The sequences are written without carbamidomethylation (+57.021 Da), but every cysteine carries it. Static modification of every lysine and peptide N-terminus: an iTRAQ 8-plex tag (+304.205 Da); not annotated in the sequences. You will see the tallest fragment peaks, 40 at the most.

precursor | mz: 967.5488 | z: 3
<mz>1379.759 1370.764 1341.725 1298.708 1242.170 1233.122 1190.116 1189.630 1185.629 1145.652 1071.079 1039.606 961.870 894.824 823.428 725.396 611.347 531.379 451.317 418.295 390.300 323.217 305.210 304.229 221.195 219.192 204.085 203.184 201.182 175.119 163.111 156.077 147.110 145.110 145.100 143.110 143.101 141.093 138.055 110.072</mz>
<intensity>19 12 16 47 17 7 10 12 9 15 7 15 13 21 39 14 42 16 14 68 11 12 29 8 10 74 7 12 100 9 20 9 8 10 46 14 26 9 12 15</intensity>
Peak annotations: y1 451.317, y2 611.347, y4 823.428, y15++ 1185.629, y16++ 1242.170, b1 418.295, b2 531.379, b13++ 1039.606, b15++ 1145.652, a1 390.300, prec-NH3+++ 961.870, intact tag 305.210
What it could be:
1) LLTETGLRDENVKPDCK: strong, 90%
PTMs: only the fixed ones | Precursor mass error: +1.4 ppm | Explained intensity: 34% | Backbone bonds with an ion: 5 of 16 | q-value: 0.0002 | Precursor neutral mass: 2899.625 Da | Residues whose order the peaks leave open: T3-K13, P14-D15

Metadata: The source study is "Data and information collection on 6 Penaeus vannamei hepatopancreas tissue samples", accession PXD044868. The material is from Penaeus vannamei. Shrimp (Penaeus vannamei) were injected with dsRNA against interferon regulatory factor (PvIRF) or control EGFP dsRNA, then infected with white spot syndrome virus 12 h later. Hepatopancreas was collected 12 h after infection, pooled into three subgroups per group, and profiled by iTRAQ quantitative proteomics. Sample details: material: hepatopancreas; treatment: white spot syndrome virus infection; time: 12 h post infection. Enzyme: trypsin. The measurements were made on Q Exactive HF.